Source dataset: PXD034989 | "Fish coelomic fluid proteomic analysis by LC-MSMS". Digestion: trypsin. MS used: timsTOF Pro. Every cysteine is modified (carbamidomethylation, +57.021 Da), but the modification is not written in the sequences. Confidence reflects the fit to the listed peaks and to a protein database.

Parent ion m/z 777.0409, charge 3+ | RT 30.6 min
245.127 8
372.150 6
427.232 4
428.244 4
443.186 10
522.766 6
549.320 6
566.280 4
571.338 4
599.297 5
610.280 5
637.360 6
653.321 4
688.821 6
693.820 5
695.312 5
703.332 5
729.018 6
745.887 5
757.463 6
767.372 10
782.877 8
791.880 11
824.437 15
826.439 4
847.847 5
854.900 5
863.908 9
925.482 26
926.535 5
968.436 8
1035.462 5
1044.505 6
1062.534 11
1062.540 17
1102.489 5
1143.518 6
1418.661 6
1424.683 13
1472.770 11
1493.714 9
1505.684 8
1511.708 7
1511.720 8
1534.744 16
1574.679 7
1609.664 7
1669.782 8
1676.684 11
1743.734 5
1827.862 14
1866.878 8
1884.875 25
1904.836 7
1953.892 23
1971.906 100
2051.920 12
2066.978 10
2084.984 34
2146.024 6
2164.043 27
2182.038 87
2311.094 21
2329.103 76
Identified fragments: y21 (1971.906) | y23 (2182.038) | precursor (2329.103) | y22 (2084.984) | y23-18 (2164.043) | y9 (925.482) | y20 (1884.875) | y21-18 (1953.892) | y10 (1062.540) | y8 (824.437) | y19 (1827.862) | y14 (1424.683) | b22-18 (2051.920) | y16(2+) (791.880) | y22-18 (2066.978) | y15-18 (1493.714) | y18(2+) (863.908) | b16 (1505.684) | y16-18(2+) (782.877) | y20-18 (1866.878) | b2 (245.127) | y17 (1669.782) | y15 (1511.720) | y5 (549.320) | y10-18(2+) (522.766) | b22(2+) (1035.462) | y18-18(2+) (854.900) | b15-18(2+) (693.820) | b4-18 (427.232) | y11-18(2+) (566.280)
Peptide call: FPISGTGSASSSTSHTSTSTSTIK
Conf.: high
Modifications: none
Chemical formula: C96H157N27O40
Theoretical neutral mass: 2328.1081 Da
Error: -3.1 ppm
Cleavages seen: 15 of 23
Stretches of unproven order: S11-S14, S17-S19, T20-T22, I23-K24